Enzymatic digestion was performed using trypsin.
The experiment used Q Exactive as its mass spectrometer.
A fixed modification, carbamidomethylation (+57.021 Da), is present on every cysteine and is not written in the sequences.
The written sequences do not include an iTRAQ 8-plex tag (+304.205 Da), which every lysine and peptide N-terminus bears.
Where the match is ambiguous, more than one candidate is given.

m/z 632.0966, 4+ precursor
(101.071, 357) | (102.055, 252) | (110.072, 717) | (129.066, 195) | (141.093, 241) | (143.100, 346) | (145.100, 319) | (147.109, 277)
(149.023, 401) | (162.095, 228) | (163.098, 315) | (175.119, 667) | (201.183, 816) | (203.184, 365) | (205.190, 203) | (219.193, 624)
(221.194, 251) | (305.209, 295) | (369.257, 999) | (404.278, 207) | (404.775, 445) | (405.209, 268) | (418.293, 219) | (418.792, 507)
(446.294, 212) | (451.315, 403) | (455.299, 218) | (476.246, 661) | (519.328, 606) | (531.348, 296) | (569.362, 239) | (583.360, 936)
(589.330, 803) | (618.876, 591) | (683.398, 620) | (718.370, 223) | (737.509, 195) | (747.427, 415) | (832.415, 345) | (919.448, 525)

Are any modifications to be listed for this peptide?
No modifications to list.

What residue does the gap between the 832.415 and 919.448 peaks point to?
The match is serine (S): gap 87.033, residue mass 87.032.

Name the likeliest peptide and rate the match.
KATQQAEQLSNELATER, confident, 99%

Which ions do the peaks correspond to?
101.071	imm(Q)
102.055	imm(E)
175.119	y1
305.209	intact tag
369.257	b1++
404.775	b2++
405.209	y3
446.294	b3-H2O++
455.299	b3++
476.246	y4
519.328	b4++
583.360	b5++
589.330	y5
618.876	b6++
683.398	b7++
718.370	y6
737.509	b1
747.427	b8++
832.415	y7
919.448	y8

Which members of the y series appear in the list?
y1, y3, y4, y5, y6, y7 and y8.

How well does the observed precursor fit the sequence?
We calculate m/z 632.0999, so the error is -5.3 ppm.